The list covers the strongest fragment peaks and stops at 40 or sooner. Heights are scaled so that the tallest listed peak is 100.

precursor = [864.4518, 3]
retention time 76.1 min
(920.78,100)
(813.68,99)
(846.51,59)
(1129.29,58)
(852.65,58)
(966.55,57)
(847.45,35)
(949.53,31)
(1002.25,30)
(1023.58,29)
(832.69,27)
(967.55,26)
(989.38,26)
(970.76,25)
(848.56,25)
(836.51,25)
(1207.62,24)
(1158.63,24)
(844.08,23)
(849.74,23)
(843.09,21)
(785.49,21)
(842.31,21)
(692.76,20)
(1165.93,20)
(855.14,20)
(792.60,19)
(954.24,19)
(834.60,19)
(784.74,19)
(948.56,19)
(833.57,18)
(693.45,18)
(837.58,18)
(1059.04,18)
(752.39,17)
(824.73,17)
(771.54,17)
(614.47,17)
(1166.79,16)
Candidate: M[Oxidation]LNTLYTLGPSPEPNLTVLWSTK
Confidence: 0.90
Mods: oxidation on M1
Calculated mass: 2590.3353 Da
Matched intensity: 53%
Bond coverage: 9 of 22
Source protein: Formate acetyltransferase (plfB, Q189V5)
Protein positions: 345-367
Stretches of unproven order: M1-T4, T7-L8, P10-S11, P12-E13, P14-L16, T17-W20, S21-K23
Annotated peaks:
  692.76 y12++
  752.39 b6+
  813.68 y15++
  834.60 y7+
  836.51 b7-NH3+
  920.78 y17++
  948.56 b8-H2O+
  949.53 b8-NH3+
  966.55 b8+
  967.55 b8+ 13C
  970.76 b18-H2O++
  1002.25 y18++
  1023.58 b9+
  1059.04 y19++
  1129.29 b20++
  1158.63 y10+
  1207.62 b11+

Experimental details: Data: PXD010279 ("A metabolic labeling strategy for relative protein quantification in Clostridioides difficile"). The analysed material came from Clostridioides difficile 630. Cytosolic protein from sonicated cells, 14N sample mixed 1:1 with 15N heavy standard, SDS-PAGE with 10 gel slices, in-gel trypsin digestion, iRT peptides; nanoLC C18 80 min gradient, LTQ Orbitrap Velos Pro, top-20 DDA. Conditions of this sample: strain: 630Δerm; material: cells; extract: cytosolic protein fraction; medium: brain heart infusion (BHI) complex medium; time: early stationary phase; internal standard: 15N-labelled cells grown on 15N-CDCM. The proteins had been digested by trypsin. The peptide ions were fragmented by CID; the mass spectrometer was LTQ Orbitrap Velos. Fragment m/z values are accurate only to about 0.5.